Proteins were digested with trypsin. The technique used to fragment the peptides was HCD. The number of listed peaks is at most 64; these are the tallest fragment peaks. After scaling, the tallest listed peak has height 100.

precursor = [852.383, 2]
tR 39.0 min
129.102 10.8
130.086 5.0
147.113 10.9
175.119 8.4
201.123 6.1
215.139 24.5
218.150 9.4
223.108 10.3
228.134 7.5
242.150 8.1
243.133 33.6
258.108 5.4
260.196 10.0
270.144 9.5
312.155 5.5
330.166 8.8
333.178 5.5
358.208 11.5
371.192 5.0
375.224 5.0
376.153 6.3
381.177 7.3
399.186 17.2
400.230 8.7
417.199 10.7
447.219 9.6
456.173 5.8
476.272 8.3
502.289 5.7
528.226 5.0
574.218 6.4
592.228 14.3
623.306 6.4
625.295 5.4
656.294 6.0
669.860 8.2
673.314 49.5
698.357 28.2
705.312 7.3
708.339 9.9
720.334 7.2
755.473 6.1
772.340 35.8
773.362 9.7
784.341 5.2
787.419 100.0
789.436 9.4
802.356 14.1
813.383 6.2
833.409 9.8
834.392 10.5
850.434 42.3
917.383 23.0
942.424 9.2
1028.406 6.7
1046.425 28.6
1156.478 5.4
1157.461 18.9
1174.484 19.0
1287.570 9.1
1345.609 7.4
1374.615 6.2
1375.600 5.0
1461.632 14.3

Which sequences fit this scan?
1) IESSLQEDEPENDAK (confident, 99%)

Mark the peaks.
y1-18 at 129.102, y1-17 at 130.086, y1 at 147.113, y2-17 at 201.123, a2 at 215.139, y2 at 218.150, internal LQ at 242.150, b2 at 243.133, internal QE at 258.108, b3-18 at 312.155, b3 at 330.166, y3 at 333.178, internal LQE at 371.192, b4-18 at 399.186, b4 at 417.199, y4 at 447.219, internal PEND at 456.173, y6-17 at 656.294, y6 at 673.314, y7-18 at 784.341, y7 at 802.356, y8 at 917.383, y9 at 1046.425, y10-18 at 1156.478, y10-17 at 1157.461, y10 at 1174.484, y11 at 1287.570, y13 at 1461.632

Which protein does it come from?
Complex I assembly factor TIMMDC1, mitochondrial (TIMMDC1, Q9NPL8), residues 250 to 264.

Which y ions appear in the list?
y1, y2, y3, y4, y6, y7, y8, y9, y10, y11 and y13.

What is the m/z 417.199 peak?
At m/z 417.199: b4, corresponding to the first 4 residues (IESS), charge 1+.